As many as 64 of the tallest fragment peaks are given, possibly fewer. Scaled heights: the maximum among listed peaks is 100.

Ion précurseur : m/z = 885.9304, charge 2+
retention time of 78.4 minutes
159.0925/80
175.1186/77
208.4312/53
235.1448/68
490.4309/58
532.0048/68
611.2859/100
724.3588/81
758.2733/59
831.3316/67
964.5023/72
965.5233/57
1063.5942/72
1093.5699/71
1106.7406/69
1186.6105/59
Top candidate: VYWDNGAQIISPHDR [0.90]
Modified residues: none; Chemical formula: C79H115N23O24; Precursor mass error: -1.3 ppm; Explained intensity: 41%; Bonds covered: 4 of 14; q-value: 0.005; Protein match: Phosphopentomutase (Pgm2, Q7TSV4); Position in protein: 184-198; Taxon: Mus musculus; Precursor neutral mass: 1769.846 Da
Ion assignments:
- y1, 175.1186
- y5, 611.2859
- y8, 965.5233
- y10, 1093.5699
- a2, 235.1448
- imm(W), 159.0925

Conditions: The biological source of the sample is Mus musculus. Digestion of the proteins employed trypsin. Tandem mass spectra were obtained on Orbitrap Exploris 480 by means of HCD fragmentation.